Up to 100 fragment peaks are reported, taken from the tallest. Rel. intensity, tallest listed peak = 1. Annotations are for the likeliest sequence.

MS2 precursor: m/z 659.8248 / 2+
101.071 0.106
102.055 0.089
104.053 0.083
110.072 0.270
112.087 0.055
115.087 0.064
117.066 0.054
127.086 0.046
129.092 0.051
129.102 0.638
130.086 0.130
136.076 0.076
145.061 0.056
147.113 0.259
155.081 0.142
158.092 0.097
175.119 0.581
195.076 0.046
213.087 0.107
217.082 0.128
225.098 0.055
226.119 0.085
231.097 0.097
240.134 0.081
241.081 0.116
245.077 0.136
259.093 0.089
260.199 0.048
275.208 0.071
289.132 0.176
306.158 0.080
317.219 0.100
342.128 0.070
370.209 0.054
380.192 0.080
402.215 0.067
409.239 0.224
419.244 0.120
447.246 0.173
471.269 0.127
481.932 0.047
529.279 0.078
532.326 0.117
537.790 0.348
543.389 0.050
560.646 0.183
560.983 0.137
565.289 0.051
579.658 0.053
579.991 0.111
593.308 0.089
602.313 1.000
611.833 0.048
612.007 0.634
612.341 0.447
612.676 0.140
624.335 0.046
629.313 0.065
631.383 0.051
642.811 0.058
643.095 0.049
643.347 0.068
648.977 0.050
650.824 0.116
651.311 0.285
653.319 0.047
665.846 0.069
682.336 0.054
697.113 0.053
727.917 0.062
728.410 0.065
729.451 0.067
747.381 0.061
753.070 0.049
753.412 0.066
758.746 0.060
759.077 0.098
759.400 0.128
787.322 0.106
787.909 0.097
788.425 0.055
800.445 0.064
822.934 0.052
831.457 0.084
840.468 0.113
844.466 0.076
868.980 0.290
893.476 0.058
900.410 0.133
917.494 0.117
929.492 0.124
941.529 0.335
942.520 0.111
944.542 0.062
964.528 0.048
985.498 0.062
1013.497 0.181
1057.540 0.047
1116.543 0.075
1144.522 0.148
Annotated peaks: imm(Q) 101.071, imm(E) 102.055, imm(M) 104.053, imm(R-NH3) 112.087, y1-NH3 158.092, y1 175.119, a2 217.082, b2 245.077, y2-NH3 289.132, y2 306.158, y3-NH3 402.215, y6++ 409.239, y3 419.244, y8-NH3++ 529.279, y4 532.326, y8++ 537.790, y9-H2O++ 593.308, y9++ 602.313, precursor-H2O++ 650.824, precursor-NH3++ 651.311, b6 787.322, y6-NH3 800.445, b7 900.410, y7-NH3 929.492, a8 985.498, b8 1013.497, y8-NH3 1057.540, a9 1116.543, b9 1144.522
Peptide matches: {"DEQEREILMR": "confident"}
Elemental formula: C53H91N17O20S | Error: +0.3 ppm | Matched intensity: 38% | Protein: TATA-box binding protein associated factor 4 (Taf4, E9QAP7) | Position in protein: 916-925 | Species: Mus musculus | Stretches of unproven order: Q3-E4, R5-E6
Likely interfering peptide: GSPGPQGAKEKPDGELLGIK [z=3] - b2 145.061, y1 147.113, y2 260.199, y3 317.219, y5 543.389, y7 729.451, y9 941.529

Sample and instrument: The sample is from Mus musculus. Recorded for this sample: strain: NRAS-mutated mouse melanoma cells; material: cultured melanoma cells; medium: HAM F-12 with 10% fetal bovine serum; extract: anti-ARAF immunoprecipitation, on-bead tryptic digest. Proteins were subjected to digestion with trypsin. Run on Q Exactive HF-X, fragmented with HCD.